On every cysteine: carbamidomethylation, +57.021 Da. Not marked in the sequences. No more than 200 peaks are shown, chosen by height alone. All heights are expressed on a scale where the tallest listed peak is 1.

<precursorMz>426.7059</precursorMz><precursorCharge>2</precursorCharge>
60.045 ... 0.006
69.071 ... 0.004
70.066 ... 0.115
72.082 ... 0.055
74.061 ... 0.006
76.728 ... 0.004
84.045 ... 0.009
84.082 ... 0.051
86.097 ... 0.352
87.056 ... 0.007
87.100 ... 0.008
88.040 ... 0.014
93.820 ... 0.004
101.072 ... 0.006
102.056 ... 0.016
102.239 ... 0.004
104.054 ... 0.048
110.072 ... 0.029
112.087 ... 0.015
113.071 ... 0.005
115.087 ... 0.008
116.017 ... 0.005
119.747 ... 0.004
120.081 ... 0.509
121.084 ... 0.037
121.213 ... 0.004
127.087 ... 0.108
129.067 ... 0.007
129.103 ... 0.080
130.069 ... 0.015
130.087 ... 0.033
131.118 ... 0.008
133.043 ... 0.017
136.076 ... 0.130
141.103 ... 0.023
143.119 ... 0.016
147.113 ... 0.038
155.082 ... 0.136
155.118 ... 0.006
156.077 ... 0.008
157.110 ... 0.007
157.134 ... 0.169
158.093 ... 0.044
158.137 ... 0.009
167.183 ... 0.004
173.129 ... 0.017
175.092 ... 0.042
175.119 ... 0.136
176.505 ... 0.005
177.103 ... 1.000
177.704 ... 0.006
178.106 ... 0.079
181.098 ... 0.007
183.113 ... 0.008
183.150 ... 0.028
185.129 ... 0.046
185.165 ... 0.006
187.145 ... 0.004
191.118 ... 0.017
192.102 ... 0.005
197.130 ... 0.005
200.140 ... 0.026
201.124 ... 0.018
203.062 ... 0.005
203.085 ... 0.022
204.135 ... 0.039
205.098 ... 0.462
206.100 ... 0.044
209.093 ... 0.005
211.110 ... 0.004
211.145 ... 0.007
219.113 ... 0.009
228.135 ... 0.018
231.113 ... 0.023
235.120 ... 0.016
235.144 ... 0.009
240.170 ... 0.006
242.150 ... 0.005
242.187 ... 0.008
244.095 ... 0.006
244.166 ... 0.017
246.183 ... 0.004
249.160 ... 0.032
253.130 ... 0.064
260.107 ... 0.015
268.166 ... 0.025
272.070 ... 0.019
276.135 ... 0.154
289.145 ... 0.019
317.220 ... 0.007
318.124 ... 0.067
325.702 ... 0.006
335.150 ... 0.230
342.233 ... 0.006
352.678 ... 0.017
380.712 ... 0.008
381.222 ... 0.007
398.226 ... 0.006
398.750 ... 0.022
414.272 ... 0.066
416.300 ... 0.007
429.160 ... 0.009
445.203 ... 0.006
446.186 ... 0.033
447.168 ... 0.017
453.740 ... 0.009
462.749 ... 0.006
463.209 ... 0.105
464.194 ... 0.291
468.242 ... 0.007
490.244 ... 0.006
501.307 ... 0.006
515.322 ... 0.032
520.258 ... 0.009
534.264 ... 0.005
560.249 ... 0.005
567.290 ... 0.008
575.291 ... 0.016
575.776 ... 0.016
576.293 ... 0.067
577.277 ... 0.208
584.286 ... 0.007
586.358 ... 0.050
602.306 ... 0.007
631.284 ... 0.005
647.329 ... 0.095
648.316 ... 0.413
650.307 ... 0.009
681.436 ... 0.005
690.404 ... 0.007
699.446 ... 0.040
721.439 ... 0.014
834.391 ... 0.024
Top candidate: GFAIQ(deam)CR
P(correct): 99%
Alternatives: none
Theoretical neutral mass: 851.3960 Da
Error: +1.5 ppm
Cleavages seen: 5 of 6
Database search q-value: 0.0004
Protein match: Pyruvate carboxylase (SMACR_05967, A0A8S8ZUM7)
Residues: 358-364
Taxon: Sordaria macrospora
Precursor neutral mass: 851.397 Da
Ions assigned: imm L/I = 86.097, imm L/I M+1 = 87.100, imm R-NH3 = 112.087, imm F = 120.081, imm F M+1 = 121.084, imm C(cam) = 133.043, y1-H2O+ = 157.110, AI-CO internal = 157.134, y1-NH3+ = 158.093, AI-CO internal M+1 = 158.137, y1+ = 175.119, a2+ = 177.103, a2+ M+1 = 178.106, AI internal = 185.129, FA-CO internal = 191.118, b2+ = 205.098, b2+ M+1 = 206.100, FA internal = 219.113, b3+ = 276.135, y4++ = 289.145, y2-NH3+ = 318.124, y2+ = 335.150, y3-H2O+ = 446.186, y3-NH3+ = 447.168, y3+ = 464.194, y4-NH3+ = 560.249, y4+ = 577.277, y5-NH3+ = 631.284, y5+ = 648.316

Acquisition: The analysed material came from Sordaria macrospora. Experimental condition: material: mycelium; medium: Sordaria Westergaard's medium with 50 nM biotin and 40 mg/L arginine; time: 4 days growth; treatment: biotin boost 10 µM, 30 min; extract: biotin affinity purification (Strep-Tactin). Protease for the digest: trypsin. Acquisition instrument: Q Exactive HF. Charge deconvolution was applied to those fragments whose charge was readable.